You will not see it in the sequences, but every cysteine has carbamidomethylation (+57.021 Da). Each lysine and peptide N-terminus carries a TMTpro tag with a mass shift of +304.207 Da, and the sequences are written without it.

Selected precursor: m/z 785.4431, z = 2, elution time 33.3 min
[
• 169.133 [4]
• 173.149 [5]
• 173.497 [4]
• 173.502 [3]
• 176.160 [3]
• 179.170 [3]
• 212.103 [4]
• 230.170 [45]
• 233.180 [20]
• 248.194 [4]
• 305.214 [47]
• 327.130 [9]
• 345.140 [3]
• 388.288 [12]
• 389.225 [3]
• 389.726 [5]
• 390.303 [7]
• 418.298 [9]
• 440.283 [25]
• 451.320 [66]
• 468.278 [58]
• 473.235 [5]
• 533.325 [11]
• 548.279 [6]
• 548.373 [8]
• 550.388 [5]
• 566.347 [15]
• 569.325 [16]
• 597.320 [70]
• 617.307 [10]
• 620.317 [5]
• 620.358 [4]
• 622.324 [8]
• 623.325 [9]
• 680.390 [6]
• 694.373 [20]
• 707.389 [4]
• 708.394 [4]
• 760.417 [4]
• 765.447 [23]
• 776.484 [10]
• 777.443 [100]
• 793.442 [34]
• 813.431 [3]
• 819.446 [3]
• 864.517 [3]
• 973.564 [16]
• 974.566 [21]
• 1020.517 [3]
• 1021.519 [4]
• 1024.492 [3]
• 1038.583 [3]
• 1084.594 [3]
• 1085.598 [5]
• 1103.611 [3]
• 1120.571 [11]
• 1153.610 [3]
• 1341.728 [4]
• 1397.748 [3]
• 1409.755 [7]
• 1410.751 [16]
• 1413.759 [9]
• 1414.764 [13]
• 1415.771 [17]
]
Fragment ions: {"y1 +K": 451.320, "y2 +D": 566.347, "y3 +N": 680.390, "y4 +P": 777.443, "y4^2": 389.225, "y6 +PV": 973.564, "b1 +Y": 468.278, "b2 +E": 597.320, "b3 +P": 694.373, "b4 +V": 793.442, "y4-17": 760.417, "y7-18": 1084.594, "a1": 440.283, "a2": 569.325, "a4": 765.447, "internal PN": 212.103, "internal PND": 327.130, "whole tag": 305.214}
First choice: YEPVPNDK - 99%
Molecular formula: C59[13C]14H114N12[15N]4O21
Mass error: +1.3 ppm
Matched intensity: 60%
Order taken from the database: none

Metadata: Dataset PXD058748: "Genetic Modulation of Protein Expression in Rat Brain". The biological material was derived from Rattus norvegicus. The sample: material: whole brain. Protease for the digest: trypsin. Acquired on Orbitrap Fusion with HCD.